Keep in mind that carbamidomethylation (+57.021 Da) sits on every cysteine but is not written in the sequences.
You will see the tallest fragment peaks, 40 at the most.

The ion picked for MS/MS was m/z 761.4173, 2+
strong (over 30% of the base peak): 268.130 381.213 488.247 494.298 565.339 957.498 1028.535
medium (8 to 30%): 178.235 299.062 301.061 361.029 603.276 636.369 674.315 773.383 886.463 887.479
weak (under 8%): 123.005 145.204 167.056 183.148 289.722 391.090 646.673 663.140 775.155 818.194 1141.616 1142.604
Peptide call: (+27.99)-AAPLLAALVADPESR (probable, 90%)
Molecular formula: C67H112N18O22; Precursor error: +0.1 ppm; Cleavages seen: 9 of 14; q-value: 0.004; Neutral mass: 1520.820 Da
Marked peaks: [(488.247, "y4+"), (1028.535, "y10+"), (957.498, "y9+"), (565.339, "b6+"), (381.213, "b4+"), (494.298, "b5+"), (268.130, "b3+"), (773.383, "y7+"), (886.463, "y8+"), (674.315, "y6+"), (603.276, "y5+"), (636.369, "b7+"), (1141.616, "y11+")]

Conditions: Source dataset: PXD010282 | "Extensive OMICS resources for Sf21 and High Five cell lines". Species listed for the study: Spodoptera frugiperda and Trichoplusia ni. Digestion of the proteins employed trypsin. Peaks come from MaxQuant's processed lists, in which most multiply charged fragments are given as 1+.